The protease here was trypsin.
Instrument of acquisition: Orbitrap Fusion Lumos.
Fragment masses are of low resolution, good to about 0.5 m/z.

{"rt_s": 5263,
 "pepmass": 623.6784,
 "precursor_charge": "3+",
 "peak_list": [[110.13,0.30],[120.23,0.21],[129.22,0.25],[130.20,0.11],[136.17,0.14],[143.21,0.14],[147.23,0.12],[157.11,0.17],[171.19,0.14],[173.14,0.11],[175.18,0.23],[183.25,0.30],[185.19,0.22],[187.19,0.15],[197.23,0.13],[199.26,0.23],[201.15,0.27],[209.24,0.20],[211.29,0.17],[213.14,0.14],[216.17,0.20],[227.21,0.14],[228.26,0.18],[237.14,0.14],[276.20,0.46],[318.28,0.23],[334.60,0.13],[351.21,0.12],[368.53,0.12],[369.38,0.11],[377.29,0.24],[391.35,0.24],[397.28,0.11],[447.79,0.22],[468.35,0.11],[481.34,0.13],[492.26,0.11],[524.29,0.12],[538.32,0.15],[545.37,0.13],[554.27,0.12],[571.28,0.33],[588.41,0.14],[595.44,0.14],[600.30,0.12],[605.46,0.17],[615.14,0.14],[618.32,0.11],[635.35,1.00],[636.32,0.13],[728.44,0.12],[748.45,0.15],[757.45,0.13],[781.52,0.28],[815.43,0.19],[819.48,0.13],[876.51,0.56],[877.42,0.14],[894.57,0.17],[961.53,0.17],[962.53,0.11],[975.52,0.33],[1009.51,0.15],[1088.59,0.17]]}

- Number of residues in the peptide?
  18 residues.

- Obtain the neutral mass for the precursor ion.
  By the relation M = (m/z − 1.00728) × 3, M is 1868.013 Da.

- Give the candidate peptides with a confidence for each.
  SQGIANPILVGAIPFDTR
Chance of being right: 99%

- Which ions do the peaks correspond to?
  - 120.23: immonium F
- 157.11: y1-H2O
- 175.18: y1
- 216.17: b2
- 276.20: y2
- 318.28: y5^2
- 391.35: y3 or b8^2
- 447.79: b9^2
- 538.32: y4
- 554.27: b6-NH3
- 571.28: b6
- 635.35: y5
- 636.32: y5 M+1
- 748.45: y6
- 781.52: b8
- 819.48: y7
- 876.51: y8
- 877.42: y8 M+1
- 894.57: b9
- 975.52: y9
- 1088.59: y10